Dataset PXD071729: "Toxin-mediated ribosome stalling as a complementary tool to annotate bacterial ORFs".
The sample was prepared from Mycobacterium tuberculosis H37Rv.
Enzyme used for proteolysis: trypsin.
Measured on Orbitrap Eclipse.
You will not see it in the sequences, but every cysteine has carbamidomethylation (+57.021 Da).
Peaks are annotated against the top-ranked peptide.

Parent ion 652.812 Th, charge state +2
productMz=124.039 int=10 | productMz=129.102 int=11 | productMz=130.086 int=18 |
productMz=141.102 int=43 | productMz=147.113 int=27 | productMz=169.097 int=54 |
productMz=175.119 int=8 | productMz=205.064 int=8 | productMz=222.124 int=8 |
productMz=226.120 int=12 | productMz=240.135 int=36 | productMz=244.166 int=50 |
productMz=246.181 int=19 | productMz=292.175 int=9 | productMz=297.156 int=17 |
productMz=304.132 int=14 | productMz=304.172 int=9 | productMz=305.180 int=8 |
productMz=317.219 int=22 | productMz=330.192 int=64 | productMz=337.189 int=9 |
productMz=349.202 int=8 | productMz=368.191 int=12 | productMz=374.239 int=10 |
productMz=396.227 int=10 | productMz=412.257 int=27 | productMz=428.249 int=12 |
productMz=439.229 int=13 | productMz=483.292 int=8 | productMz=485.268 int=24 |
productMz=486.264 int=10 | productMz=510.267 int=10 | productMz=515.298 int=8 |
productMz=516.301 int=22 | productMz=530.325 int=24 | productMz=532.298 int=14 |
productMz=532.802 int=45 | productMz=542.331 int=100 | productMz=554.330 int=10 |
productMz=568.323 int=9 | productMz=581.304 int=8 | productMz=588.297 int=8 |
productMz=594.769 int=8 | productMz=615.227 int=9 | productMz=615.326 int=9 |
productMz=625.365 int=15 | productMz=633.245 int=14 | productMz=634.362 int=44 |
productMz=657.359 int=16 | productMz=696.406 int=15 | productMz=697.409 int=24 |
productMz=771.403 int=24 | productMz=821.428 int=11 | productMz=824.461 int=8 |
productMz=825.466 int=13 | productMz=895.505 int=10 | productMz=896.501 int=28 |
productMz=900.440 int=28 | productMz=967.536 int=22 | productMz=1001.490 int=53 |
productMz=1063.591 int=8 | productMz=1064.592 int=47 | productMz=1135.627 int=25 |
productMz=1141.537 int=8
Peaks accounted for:
147.11 y1
246.18 y2
317.22 y3
542.33 y5
657.36 y6
771.40 y7
900.44 y8
1001.49 y9
304.13 b3
130.09 y1-NH3
428.25 y4-NH3
594.77 y11-NH3++
240.14 b3-CH4SO
129.10 a2
297.16 internal-PQA
396.23 internal-PQAV
Top hit: VGM[Oxidation]TENDPQAVK, probability 0.99
Mods: oxidation on M3; Formula: C53H89N15O21S; Theoretical neutral mass: 1303.6078 Da; Bonds covered: 8 of 11; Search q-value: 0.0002; From protein: Ferredoxin (fdxC, O50433); Residues: 88-99; Neutral mass: 1303.609 Da; Stretches of unproven order: V1-M3, P8-Q9